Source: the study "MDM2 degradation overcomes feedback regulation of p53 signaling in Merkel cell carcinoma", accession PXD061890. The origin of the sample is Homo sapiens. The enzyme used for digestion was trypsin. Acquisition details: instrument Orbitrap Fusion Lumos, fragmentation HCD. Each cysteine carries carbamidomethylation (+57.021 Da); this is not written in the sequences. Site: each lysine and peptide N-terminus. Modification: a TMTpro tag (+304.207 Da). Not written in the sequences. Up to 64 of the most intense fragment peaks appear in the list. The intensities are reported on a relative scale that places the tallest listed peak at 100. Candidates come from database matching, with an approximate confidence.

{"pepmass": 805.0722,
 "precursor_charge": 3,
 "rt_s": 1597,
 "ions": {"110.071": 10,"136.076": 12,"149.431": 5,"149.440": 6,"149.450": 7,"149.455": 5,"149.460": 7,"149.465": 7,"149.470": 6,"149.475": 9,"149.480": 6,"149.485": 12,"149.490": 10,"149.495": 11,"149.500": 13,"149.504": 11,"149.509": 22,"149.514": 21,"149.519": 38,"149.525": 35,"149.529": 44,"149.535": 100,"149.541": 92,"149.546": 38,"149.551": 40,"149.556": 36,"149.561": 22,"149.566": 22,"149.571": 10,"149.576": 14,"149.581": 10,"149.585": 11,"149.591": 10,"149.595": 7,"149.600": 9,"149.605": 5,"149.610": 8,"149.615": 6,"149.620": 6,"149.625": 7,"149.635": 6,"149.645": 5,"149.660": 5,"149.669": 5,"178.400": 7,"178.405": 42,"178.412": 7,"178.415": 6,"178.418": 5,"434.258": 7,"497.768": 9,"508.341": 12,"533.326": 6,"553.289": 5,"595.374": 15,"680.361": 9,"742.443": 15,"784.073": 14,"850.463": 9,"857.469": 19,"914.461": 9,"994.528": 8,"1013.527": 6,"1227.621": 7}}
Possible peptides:
1. EVM(ox)YAYVDQHDFSGK (confidence 0.90)
PTMs: oxidation on M3 | Molecular formula: C96[13C]14H163N21[15N]4O33S | Calculated monoisotopic mass: 2412.1917 Da | Bond coverage: 9 of 14 | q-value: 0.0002 | Observed mass: 2412.195 Da | Residues the ladder does not order: Y4-A5, Y6-Q9, G14-K15
Peak labels: Imm-H = 110.071, Imm-Y = 136.076, b1 = 434.258, y6 2+ = 497.768, y2 = 508.341, b2 = 533.326, y7-NH3 2+ = 553.289, y3 = 595.374, b3 = 680.361, y4 = 742.443, b5-CH4SO = 850.463, y5 = 857.469, b5 = 914.461, y6 = 994.528, b6-CH4SO = 1013.527, b8-CH4SO = 1227.621